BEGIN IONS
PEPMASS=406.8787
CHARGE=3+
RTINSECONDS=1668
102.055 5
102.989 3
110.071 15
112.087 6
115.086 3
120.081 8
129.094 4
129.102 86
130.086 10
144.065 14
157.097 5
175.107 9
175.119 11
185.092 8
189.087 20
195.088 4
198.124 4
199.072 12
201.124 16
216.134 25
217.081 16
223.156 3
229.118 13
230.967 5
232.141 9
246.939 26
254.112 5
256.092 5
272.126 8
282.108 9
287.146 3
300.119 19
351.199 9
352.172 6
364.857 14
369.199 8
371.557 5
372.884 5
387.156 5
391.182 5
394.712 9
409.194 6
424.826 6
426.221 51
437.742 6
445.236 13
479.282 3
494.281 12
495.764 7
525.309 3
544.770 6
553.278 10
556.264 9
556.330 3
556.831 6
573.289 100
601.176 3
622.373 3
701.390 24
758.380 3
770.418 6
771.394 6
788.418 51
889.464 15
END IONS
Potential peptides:
1) IDTTSKFGHGR - 99%
Calculated monoisotopic mass: 1217.6153 Da
Error: -0.8 ppm
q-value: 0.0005
Neutral mass: 1217.614 Da
Residues whose order the peaks leave open: none
Ions assigned:
175.12: y1
232.14: y2
369.20: y3
426.22: y4
573.29: y5
287.15: y5++
701.39: y6
351.20: y6++
788.42: y7
394.71: y7++
889.46: y8
445.24: y8++
495.76: y9++
553.28: y10++
229.12: b2
352.17: y3-NH3
409.19: y4-NH3
556.26: y5-NH3
771.39: y7-NH3
201.12: a2
189.09: int TS
195.09: int GH
198.12: int SK-H2O
199.07: int DT-H2O
216.13: int SK
217.08: int DT
110.07: imm H
112.09: imm R-NH3
120.08: imm F

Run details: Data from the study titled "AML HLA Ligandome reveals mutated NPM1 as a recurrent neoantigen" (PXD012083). The sample under study is from Homo sapiens. Experimental condition: material: peripheral blood mononuclear cells; clinical group: acute myeloid leukemia; extract: HLA-bound peptides (immunoprecipitation). The workflow contained no protease digestion step. Dissociation method: HCD.